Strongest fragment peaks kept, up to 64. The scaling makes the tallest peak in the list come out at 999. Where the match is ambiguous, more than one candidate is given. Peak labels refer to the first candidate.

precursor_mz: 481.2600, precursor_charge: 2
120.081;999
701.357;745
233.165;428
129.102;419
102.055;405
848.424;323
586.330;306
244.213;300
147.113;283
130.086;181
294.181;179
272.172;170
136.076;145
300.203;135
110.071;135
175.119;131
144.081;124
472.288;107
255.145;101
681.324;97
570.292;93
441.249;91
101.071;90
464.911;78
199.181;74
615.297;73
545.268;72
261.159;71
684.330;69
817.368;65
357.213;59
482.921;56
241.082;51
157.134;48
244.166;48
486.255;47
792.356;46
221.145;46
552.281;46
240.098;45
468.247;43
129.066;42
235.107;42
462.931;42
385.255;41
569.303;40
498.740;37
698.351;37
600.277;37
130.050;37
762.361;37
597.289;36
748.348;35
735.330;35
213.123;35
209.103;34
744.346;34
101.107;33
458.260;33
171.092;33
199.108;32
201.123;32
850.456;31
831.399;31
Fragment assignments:
| m/z | ion |
|---|---|
| 175.119 | y1 +R |
| 272.172 | y2 +P |
| 385.255 | y3 +I |
| 472.288 | y4 +S |
| 586.330 | y5 +N |
| 701.357 | y6 +D |
| 848.424 | y7 +F |
| 261.159 | b2 +LF |
| 255.145 | y2-17 |
| 569.303 | y5-17 |
| 684.330 | y6-17 |
| 831.399 | y7-17 |
| 233.165 | a2 |
| 201.123 | internal-SI |
| 120.081 | immonium F |
Best candidate: LFDNSIPR - very strong
Mods: none
Elemental formula: C43H68N12O13
Mass error: +2.7 ppm
Share of listed intensity explained: 46%
Bonds covered: 7 of 7
Protein's organism: Entamoeba histolytica
Precursor neutral mass: 960.505 Da
Residues the ladder does not order: none

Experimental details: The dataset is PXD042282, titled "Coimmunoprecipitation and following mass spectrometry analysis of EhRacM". The sample was obtained from Entamoeba histolytica HM-1:IMSS. Recorded for this sample: strain: HM-1:IMSS; material: trophozoites; genotype: empty vector (pEhEx-HA mock); treatment: DSP crosslinking; medium: BIS medium; extract: anti-HA co-immunoprecipitation eluate. The digesting enzyme was trypsin. The peptides were measured on Orbitrap Fusion Lumos.